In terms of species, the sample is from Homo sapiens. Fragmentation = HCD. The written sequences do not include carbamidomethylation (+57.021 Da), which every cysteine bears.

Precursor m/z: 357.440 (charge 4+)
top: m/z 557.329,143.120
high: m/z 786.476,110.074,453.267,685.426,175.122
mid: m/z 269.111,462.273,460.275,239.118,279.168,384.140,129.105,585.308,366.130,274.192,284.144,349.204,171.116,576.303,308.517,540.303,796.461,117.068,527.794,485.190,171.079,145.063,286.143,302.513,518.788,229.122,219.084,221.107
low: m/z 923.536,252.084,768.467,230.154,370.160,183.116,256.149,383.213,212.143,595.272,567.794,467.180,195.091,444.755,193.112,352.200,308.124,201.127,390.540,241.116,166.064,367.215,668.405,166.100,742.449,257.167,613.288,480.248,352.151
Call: SGLDMHTKPWVR
Match confidence: firm, 99%
Calculated monoisotopic mass: 1425.7187 Da
Intensity explained: 86%
Protein: Betaine--homocysteine S-methyltransferase 1 (BHMT, Q93088)
Location: 333-344
Protein's organism: Homo sapiens
Order not fixed by the main ion series: S1-G2
Assignments:
110.074	imm(H)
117.068	a2
143.120	int(GL-28)
145.063	b2
171.116	int(GL)
175.122	y1
201.127	int(LD-28)
221.107	int(HT-18)
229.122	int(LD)
230.154	a3
239.118	int(HT)
241.116	int(MH-28)
256.149	int(PW-28)
257.167	y2-17
269.111	int(MH)
274.192	y2
279.168	y4(2+)
284.144	int(PW)
286.143	int(GLD)
308.517	y7(3+)
349.204	int(HTK-18)
352.151	int(MHT-18)
352.200	y8(3+)
367.215	int(HTK)
370.160	int(MHT)
383.213	int(PWV)
384.140	int(DMH)
390.540	y9(3+)
453.267	y7-18(2+)
460.275	y3
462.273	y7(2+)
485.190	int(DMHT)
518.788	y8-18(2+)
527.794	y8(2+)
540.303	y4-17
557.329	y4
576.303	y9-18(2+)
585.308	y9(2+)
668.405	y5-17
685.426	y5
768.467	y6-18
786.476	y6
923.536	y7